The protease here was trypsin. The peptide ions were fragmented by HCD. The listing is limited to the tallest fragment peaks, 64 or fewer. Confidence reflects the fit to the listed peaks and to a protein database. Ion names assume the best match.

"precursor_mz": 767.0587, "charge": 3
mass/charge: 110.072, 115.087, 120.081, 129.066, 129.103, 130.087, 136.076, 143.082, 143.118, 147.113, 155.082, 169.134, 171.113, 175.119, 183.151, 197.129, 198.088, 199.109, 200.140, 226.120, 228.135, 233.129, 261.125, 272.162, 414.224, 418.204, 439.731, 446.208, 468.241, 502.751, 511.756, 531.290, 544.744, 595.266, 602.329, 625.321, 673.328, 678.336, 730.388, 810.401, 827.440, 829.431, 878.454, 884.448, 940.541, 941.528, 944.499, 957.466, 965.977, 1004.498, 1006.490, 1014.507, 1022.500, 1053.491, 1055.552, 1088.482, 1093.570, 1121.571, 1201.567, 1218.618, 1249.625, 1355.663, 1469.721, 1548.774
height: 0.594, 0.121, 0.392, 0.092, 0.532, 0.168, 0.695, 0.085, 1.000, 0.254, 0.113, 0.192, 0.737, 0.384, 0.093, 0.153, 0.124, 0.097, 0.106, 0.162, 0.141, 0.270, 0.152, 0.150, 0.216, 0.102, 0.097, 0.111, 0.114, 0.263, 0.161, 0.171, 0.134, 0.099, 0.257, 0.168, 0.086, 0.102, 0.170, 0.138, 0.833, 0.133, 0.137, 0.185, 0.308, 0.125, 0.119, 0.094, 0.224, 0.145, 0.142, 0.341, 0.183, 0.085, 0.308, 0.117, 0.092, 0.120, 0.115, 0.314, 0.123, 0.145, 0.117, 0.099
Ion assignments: 175.119 = y1 +R | 418.204 = y3 +QD | 531.290 = y4 +L | 602.329 = y5 +A | 730.388 = y6 +Q | 827.440 = y7 +P | 414.224 = y7^2 | 1055.552 = y9 +DL | 1218.618 = y10 +Y | 678.336 = y11^2 +H | 1469.721 = y12 +N | 884.448 = y15^2 +ANL | 965.977 = y16^2 +Y | 1014.507 = y17^2 +P | 1121.571 = y19^2 +IT | 171.113 = b2 +GI | 272.162 = b3 +T | 957.466 = y16-17^2 | 143.118 = a2 | 199.109 = int. TP | 200.140 = int. NL-28 | 226.120 = int. PQ | 228.135 = int. NL | 233.129 = int. PY-28 | 261.125 = int. PY | 446.208 = int. PYAN | 110.072 = imm. H | 136.076 = imm. Y
Likeliest peptide: GITPYANLNHYDLPQALQDR [90%]
Mods: none | Formula: C102H155N29O32 | Theoretical neutral mass: 2298.1393 Da | Error: +6.5 ppm | Bond coverage: 15 of 19 | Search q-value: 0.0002 | Order taken from the database: A6-L8, D12-L13, Q18-D19